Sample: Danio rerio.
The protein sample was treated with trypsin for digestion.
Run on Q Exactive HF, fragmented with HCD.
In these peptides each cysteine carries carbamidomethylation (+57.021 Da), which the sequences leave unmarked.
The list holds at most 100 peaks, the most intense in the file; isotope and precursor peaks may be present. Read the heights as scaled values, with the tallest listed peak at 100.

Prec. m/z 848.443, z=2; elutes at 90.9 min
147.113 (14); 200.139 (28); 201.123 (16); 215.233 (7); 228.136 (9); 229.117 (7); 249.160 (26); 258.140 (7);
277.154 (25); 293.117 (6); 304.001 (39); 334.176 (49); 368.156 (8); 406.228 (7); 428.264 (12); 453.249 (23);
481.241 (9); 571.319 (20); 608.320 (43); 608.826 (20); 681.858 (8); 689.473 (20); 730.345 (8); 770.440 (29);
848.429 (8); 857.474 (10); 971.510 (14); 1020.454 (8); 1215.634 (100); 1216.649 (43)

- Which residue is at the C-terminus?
  Residue: lysine (K).

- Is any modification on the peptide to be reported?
  Modifications to report: none.

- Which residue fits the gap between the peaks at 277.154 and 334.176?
  The difference is 57.022, which corresponds to glycine (G), residue mass 57.021.

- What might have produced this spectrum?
  LYGFPFNSPAQVVEK (prob. 0.99)

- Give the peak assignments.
  y(11) (1215.634); b(3) (334.176); y(11) 2+ (608.320); y(7) (770.440); QV-CO internal (200.139); a(2) (249.160); b(2) (277.154); a(4) (453.249); y(11) 2+ 13C (608.826); VE-CO internal (201.123); y(9) (971.510); y(1) (147.113); y(8) (857.474); b(4) (481.241); QV internal (228.136); y(12) 2+ (681.858); VE internal (229.117)

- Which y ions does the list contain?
  y1, y7, y8, y9, y11 and y12.